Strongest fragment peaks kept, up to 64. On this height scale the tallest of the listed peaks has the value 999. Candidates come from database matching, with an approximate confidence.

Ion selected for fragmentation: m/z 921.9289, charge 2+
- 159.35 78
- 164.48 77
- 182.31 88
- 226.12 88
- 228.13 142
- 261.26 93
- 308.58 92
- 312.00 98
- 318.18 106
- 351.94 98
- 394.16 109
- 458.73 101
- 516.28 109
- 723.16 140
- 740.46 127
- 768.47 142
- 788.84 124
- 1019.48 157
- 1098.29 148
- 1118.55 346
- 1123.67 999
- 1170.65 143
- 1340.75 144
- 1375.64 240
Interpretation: (-17.03)-QEVQQEVEEWVASGNK, fairly high
Monoisotopic mass: 1841.8432 Da; Mass error: +0.0 ppm; Explained intensity: 21%; Backbone bonds with an ion: 4 of 15; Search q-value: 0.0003; Taxon: Mus musculus; Measured neutral mass: 1841.843 Da
Labelled peaks:
- 159.35 78 <none>
- 164.48 77 <none>
- 182.31 88 <none>
- 226.12 88 <none>
- 228.13 142 <none>
- 261.26 93 <none>
- 308.58 92 <none>
- 312.00 98 <none>
- 318.18 106 <y3>
- 351.94 98 <none>
- 394.16 109 <none>
- 458.73 101 <none>
- 516.28 109 <none>
- 723.16 140 <none>
- 740.46 127 <none>
- 768.47 142 <none>
- 788.84 124 <none>
- 1019.48 157 <y9>
- 1098.29 148 <none>
- 1118.55 346 <y10>
- 1123.67 999 <none>
- 1170.65 143 <none>
- 1340.75 144 <none>
- 1375.64 240 <y12>

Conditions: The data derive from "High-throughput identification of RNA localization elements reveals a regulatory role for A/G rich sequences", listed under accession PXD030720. Sampled organism(s): Mus musculus. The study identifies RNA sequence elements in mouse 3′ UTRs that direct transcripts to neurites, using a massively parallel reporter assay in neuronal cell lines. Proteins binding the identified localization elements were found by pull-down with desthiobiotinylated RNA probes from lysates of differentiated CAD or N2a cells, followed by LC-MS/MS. Desthiobiotinylated in vitro transcribed RNA probes on streptavidin beads incubated with differentiated CAD or N2a cell lysate; eluates TCA-precipitated, microwave-assisted trypsin digestion; nanoAcquity UPLC with Q Exactive, HCD; MaxQuant label-free. Enzymatic digestion was performed using trypsin. MS/MS acquired on Q Exactive HF. Fragments with a clear isotope pattern were recalculated as singly charged ions.